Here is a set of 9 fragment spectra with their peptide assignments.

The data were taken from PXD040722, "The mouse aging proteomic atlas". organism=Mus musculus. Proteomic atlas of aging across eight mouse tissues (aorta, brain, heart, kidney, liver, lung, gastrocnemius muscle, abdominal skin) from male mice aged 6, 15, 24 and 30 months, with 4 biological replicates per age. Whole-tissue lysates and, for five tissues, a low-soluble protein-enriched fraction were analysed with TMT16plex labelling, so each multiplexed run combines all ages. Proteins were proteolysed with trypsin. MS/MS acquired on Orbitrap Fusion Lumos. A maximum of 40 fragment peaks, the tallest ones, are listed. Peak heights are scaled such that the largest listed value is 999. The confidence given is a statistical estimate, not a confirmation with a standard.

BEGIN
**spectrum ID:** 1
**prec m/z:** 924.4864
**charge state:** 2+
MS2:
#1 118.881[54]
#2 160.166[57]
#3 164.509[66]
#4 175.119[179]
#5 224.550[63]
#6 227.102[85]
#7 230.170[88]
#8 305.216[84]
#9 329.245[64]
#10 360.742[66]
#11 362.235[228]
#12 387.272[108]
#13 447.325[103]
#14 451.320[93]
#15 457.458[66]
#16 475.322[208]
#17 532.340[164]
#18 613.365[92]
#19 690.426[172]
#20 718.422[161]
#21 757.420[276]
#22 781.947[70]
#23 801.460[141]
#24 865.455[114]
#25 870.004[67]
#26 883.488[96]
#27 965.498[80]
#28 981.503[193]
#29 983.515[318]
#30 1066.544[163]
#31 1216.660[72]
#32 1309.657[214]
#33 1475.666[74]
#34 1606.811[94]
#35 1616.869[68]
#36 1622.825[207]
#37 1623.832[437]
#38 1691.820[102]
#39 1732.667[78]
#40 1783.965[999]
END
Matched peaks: {"175.119": "y1", "305.216": "intact tag", "362.235": "b1", "387.272": "y3", "447.325": "a2", "475.322": "b2", "532.340": "b3", "613.365": "y5", "690.426": "a4", "718.422": "b4", "757.420": "y7", "801.460": "b5-64", "865.455": "b5", "965.498": "y9-18", "983.515": "y9", "1309.657": "y12-64"}
Best match: [+304.2071]-GIGWM[+15.9949]PEGSPEVLR, 0.99
Monoisotopic mass: 1846.9572 Da; Share of listed intensity explained: 44%; Backbone bonds with an ion: 9 of 13

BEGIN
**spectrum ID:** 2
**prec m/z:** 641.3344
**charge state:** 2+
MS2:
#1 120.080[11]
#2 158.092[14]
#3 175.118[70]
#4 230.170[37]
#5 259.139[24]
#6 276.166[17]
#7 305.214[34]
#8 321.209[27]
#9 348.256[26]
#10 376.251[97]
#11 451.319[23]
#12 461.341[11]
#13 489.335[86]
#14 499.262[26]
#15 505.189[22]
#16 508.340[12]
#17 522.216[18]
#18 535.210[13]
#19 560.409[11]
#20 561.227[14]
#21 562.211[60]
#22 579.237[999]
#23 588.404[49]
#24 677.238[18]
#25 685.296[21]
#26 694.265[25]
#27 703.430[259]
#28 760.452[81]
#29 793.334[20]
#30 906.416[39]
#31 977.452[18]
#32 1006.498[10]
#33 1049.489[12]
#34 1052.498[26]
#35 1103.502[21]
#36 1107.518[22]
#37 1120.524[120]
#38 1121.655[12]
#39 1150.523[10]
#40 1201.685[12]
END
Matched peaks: {"158.092": "y1-17", "175.118": "y1", "259.139": "y2-17", "276.166": "y2", "305.214": "intact tag", "348.256": "a1", "376.251": "b1", "461.341": "a2", "489.335": "b2", "505.189": "y4-17", "522.216": "y4", "560.409": "a3", "561.227": "y5-18", "562.211": "y5-17", "579.237": "y5", "588.404": "b3", "677.238": "y6-17", "694.265": "y6", "703.430": "b4", "760.452": "b5", "793.334": "y7", "906.416": "y8", "1006.498": "b7"}
Best match: [+304.2071]-ALVDGPC[+45.9877]TR, 0.90

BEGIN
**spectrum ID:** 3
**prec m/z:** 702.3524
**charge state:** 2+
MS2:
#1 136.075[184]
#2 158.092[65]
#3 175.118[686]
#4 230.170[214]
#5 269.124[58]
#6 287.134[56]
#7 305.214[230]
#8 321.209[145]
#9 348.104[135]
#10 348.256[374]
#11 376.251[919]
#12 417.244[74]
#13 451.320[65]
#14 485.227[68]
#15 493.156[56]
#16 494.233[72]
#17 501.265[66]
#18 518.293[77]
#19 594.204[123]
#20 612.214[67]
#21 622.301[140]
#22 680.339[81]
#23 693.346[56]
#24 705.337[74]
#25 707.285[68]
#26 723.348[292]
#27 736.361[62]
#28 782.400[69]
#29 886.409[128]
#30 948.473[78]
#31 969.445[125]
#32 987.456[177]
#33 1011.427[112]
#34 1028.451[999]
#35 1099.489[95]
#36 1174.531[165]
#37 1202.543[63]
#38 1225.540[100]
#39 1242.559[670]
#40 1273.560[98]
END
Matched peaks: {"136.075": "immonium Y", "158.092": "y1-17", "175.118": "y1", "287.134": "y2-17", "305.214": "intact tag", "348.104": "int PC[+45.9877]T", "348.256": "a1", "376.251": "b1", "417.244": "y3", "501.265": "y4-17", "518.293": "y4", "612.214": "int PC[+45.9877]TYT", "622.301": "b3", "693.346": "precursor-18^2", "705.337": "b4-18", "723.348": "b4", "782.400": "y6", "886.409": "b5", "969.445": "b6-18", "987.456": "b6", "1011.427": "y8-17", "1028.451": "y8"}
Best match: [+304.2071]-APC[+45.9877]TYTLER, 0.90

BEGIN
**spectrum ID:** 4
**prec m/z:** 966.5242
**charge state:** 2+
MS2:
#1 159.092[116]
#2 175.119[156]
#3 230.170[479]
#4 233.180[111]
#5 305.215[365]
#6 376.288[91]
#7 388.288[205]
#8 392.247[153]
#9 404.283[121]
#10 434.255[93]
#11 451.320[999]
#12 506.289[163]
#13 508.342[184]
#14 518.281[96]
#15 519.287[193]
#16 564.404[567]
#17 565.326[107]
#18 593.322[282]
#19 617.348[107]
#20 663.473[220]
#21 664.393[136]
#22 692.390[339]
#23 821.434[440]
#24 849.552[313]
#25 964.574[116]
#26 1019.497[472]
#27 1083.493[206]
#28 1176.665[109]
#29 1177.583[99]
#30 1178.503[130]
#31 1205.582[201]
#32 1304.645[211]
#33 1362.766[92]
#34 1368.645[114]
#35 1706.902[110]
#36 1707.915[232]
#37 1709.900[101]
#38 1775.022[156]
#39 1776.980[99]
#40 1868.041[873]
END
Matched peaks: {"159.092": "immonium W", "305.215": "intact tag", "392.247": "b1", "451.320": "y1", "506.289": "b2", "564.404": "y2", "565.326": "a3", "593.322": "b3", "663.473": "y3", "664.393": "a4", "692.390": "b4", "821.434": "b5", "849.552": "y4", "964.574": "y5", "1019.497": "b7-64", "1083.493": "b7", "1176.665": "y7-64", "1205.582": "b8-64", "1304.645": "b9-64", "1362.766": "y9-64", "1368.645": "b9"}
Best match: [+304.2071]-SNSVEM[+15.9949]DWVLK[+304.2071], 0.99
Monoisotopic mass: 1931.0319 Da; Share of listed intensity explained: 61%; Backbone bonds with an ion: 10 of 10

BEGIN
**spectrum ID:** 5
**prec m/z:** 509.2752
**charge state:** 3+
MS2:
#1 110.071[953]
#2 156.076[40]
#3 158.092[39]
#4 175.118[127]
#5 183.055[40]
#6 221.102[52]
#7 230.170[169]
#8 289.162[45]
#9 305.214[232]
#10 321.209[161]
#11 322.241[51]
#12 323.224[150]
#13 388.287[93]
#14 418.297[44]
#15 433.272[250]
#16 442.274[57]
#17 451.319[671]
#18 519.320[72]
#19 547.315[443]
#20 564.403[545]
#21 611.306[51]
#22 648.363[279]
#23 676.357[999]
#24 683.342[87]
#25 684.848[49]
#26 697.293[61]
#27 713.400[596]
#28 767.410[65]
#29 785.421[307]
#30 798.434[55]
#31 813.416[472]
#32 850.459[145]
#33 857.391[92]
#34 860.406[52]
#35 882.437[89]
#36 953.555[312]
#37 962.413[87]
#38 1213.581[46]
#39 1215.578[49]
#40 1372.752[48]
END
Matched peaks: {"110.071": "immonium H", "305.214": "intact tag", "433.272": "b1", "451.319": "y1", "519.320": "a2", "547.315": "b2", "564.403": "y2", "648.363": "a3", "676.357": "b3", "713.400": "y3", "785.421": "a4", "813.416": "b4", "850.459": "y4", "962.413": "b5"}
Best match: [+304.2071]-QNEHC[+45.9877]LK[+304.2071], 0.90

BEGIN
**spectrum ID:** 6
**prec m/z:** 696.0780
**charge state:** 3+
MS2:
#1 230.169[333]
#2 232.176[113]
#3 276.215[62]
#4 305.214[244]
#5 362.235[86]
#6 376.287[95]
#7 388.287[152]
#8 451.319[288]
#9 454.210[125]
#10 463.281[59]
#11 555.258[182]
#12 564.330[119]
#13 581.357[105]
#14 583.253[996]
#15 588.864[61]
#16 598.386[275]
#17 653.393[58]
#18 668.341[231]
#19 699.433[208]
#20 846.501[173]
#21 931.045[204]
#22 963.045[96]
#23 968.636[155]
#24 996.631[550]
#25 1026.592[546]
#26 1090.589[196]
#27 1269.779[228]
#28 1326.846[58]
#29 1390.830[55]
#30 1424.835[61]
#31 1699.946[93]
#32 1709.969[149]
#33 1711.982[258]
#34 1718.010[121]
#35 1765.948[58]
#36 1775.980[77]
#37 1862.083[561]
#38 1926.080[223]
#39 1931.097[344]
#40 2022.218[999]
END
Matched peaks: {"305.214": "intact tag", "362.235": "b1", "451.319": "y1", "463.281": "b2", "564.330": "b3", "581.357": "y2-17", "598.386": "y2", "699.433": "y3", "846.501": "y4", "968.636": "a4", "996.631": "b4", "1026.592": "y6-64", "1090.589": "y6", "1424.835": "b8-64"}
Best match: [+304.2071]-GTTK[+304.2071]PM[+15.9949]FTFK[+304.2071], 0.99
Monoisotopic mass: 2085.2114 Da; Share of listed intensity explained: 34%; Backbone bonds with an ion: 8 of 9

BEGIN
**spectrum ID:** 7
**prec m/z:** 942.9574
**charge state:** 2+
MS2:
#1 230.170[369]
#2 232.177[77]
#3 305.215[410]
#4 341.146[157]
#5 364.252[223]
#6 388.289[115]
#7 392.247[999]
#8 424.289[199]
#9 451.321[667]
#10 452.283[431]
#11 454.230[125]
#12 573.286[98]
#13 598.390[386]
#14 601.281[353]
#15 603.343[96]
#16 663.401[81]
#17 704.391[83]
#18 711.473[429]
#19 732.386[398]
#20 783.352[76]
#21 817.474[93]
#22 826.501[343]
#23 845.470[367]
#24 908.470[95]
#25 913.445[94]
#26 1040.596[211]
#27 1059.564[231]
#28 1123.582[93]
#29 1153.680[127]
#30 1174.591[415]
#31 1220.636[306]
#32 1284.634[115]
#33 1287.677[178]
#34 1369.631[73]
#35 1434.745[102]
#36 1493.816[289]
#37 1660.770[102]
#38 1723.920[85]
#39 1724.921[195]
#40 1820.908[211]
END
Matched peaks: {"305.215": "intact tag", "424.289": "a1", "451.321": "y1", "452.283": "b1", "573.286": "a2", "601.281": "b2", "663.401": "y3-64", "908.470": "b5", "913.445": "y5-64", "1123.582": "y7-64", "1220.636": "y8-64", "1284.634": "y8", "1369.631": "y9-64"}
Best match: [+304.2071]-FC[+45.9877]PPLC[+45.9877]TM[+15.9949]EK[+304.2071], 0.90

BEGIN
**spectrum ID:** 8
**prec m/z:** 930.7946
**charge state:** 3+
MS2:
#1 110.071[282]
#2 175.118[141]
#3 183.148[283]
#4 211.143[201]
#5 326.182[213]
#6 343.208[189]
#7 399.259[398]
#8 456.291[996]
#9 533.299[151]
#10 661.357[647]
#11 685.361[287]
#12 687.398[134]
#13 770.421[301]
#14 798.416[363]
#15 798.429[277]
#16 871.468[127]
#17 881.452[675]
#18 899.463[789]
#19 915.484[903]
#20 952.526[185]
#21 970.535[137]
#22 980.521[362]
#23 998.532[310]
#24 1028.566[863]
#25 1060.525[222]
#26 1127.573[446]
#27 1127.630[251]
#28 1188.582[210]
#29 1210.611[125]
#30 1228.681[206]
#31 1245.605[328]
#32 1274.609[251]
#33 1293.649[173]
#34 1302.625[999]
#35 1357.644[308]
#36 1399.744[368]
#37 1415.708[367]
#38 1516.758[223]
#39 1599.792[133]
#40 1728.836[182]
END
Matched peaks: {"110.071": "immonium H", "175.118": "y1", "183.148": "int LP-28", "211.143": "int LP", "326.182": "y3-17", "343.208": "y3", "456.291": "y4", "533.299": "b2", "661.357": "b3", "685.361": "y7", "770.421": "a4", "798.416": "b4", "871.468": "a5", "881.452": "b5-18", "899.463": "b5", "970.535": "a6", "980.521": "b6-18", "998.532": "b6", "1060.525": "y10", "1127.573": "b7", "1188.582": "y12", "1210.611": "b8-64", "1245.605": "y13", "1274.609": "b8", "1302.625": "y14", "1357.644": "b9-18", "1415.708": "y15", "1516.758": "y16", "1599.792": "y17-64", "1728.836": "y18-64"}
Best match: [+304.2071]-NNQHTVEM[+15.9949]TLGGGAC[+45.9877]IIGGDLPAR, 0.90

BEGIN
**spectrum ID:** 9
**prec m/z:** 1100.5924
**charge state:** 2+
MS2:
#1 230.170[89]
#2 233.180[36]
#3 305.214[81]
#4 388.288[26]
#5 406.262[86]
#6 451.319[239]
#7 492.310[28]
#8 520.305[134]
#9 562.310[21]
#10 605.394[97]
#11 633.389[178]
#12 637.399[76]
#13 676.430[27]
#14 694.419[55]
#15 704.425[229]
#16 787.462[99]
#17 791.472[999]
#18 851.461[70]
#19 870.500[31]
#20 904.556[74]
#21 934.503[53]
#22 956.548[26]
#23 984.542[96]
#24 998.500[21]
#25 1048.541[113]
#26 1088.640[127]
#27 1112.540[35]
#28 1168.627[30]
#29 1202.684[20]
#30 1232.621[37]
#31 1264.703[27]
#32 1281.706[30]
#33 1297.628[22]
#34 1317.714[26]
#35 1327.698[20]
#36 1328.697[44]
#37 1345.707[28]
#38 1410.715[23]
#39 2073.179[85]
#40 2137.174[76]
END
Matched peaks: {"305.214": "intact tag", "406.262": "b1", "451.319": "y1", "492.310": "a2", "520.305": "b2", "605.394": "a3", "633.389": "b3", "637.399": "y2", "676.430": "a4", "694.419": "y3", "704.425": "b4", "787.462": "b5-64", "791.472": "y4", "851.461": "b5", "904.556": "y5", "934.503": "b6-64", "998.500": "b6", "1048.541": "b7-64", "1088.640": "y7", "1112.540": "b7", "1202.684": "y8", "1232.621": "b9-64", "1345.707": "b10-64"}
Best match: [+304.2071]-TNLAM[+15.9949]M[+15.9949]NPSLPGWK[+304.2071], 0.99
Monoisotopic mass: 2199.1677 Da; Share of listed intensity explained: 80%; Backbone bonds with an ion: 12 of 13